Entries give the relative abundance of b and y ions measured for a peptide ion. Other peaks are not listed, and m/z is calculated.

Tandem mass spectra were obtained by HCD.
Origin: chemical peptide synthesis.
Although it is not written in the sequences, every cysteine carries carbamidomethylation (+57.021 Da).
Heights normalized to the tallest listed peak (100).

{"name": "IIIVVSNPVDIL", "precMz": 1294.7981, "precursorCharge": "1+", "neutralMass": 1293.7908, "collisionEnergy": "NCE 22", "productMz": [340.259,439.328,538.396,556.334,625.428,670.377,739.471,757.409,836.524,856.477,935.592,955.546,1050.619,1068.630,1163.703], "y": [8,26,36,52,16,23,42,17,10,11,16,10,100,3,98], "ann": ["b3","b4","b5","y5","b6","y6","b7","y7","b8","y8","b9","y9","b10","y10","b11"]}

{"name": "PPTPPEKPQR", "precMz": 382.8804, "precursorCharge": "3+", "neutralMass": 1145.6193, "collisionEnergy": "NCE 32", "productMz": [175.119,195.113,200.619,264.666,296.160,303.178,377.714,393.213,400.230,426.240,476.764,525.291,528.325,619.309,657.368,754.421,851.473,952.521], "y": [20,7,9,2,12,7,37,3,56,100,3,2,13,8,10,36,19,1], "ann": ["y1","b2","y3^2","y4^2","b3","y2","y6^2","b4","y3","y7^2","y8^2","y9^2","y4","b6","y5","y6","y7","y8"]}

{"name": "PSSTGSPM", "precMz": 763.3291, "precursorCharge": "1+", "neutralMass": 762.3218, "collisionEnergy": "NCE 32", "productMz": [185.092,247.111,272.124,334.143,373.172,430.193,517.225], "y": [19,100,9,15,10,12,32], "ann": ["b2","y2","b3","y3","b4","b5","b6"]}

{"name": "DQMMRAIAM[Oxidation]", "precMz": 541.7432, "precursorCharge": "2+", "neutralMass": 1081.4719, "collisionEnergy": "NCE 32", "productMz": [166.053,237.090,244.093,331.641,350.174,367.160,375.133,421.212,577.313,662.275,708.353,733.312,839.394,846.396,917.433], "y": [100,79,77,3,3,3,9,2,18,14,52,31,98,50,35], "ann": ["y1","y2","b2","b5^2","y3","b6^2","b3","y4","y5","b5","y6","b6","y7","b7","b8"]}